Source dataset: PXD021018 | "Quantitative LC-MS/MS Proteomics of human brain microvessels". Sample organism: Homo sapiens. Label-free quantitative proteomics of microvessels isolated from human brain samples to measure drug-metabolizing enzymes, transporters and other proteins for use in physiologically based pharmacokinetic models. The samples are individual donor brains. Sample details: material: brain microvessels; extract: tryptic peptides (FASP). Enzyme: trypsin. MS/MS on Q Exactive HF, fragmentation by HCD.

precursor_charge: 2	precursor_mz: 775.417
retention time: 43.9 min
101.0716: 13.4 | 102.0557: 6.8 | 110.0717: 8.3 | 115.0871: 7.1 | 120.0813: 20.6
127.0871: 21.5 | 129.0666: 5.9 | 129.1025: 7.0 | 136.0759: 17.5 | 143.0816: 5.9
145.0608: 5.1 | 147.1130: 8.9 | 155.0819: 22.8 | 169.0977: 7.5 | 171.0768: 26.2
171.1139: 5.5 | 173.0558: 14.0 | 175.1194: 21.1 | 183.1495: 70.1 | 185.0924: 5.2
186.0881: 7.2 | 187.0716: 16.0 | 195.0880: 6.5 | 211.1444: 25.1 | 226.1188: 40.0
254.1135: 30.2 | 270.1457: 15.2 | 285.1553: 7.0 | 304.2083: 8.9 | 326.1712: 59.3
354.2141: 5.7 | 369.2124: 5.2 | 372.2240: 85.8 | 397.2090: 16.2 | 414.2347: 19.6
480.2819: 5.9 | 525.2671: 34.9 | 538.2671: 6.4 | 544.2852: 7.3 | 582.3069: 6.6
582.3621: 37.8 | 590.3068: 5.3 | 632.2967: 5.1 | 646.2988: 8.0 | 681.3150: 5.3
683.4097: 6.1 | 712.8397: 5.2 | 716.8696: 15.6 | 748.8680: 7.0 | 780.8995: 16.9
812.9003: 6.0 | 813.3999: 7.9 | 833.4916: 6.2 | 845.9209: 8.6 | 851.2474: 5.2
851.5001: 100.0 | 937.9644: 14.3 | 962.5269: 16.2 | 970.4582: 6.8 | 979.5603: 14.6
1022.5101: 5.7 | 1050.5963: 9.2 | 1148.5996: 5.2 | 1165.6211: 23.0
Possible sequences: {"SSPIDAQPATPLPQK": "99%"}
Modifications: none | Backbone bonds with an ion: 8 of 14 | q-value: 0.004 | Organism: Homo sapiens | Observed mass: 1548.819 Da | Cleavage: one end was not made by the enzyme | Order not shown by the fragments: S1-I4, P8-A9, P11-L12, P13-Q14
Ion assignments: y8+ at 851.5001 | y3+ at 372.2240 | internal PID at 326.1712 | y5+ at 582.3621 | internal PIDAQ at 525.2671 | b3-H2O+ at 254.1135 | y11+ at 1165.6211 | y9-NH3+ at 962.5269 | internal PIDA at 397.2090 | internal PAT at 270.1457 | y9+ at 979.5603 | immonium Q at 101.0716 | y10+ at 1050.5963 | y1+ at 147.1130 | y1-H2O+ at 129.1025 | y8-H2O+ at 833.4916 | y6+ at 683.4097 | internal PATPL at 480.2819 | y3-H2O+ at 354.2141 | b7-H2O+ at 681.3150 | y11-NH3+ at 1148.5996 | y7-NH3++ at 369.2124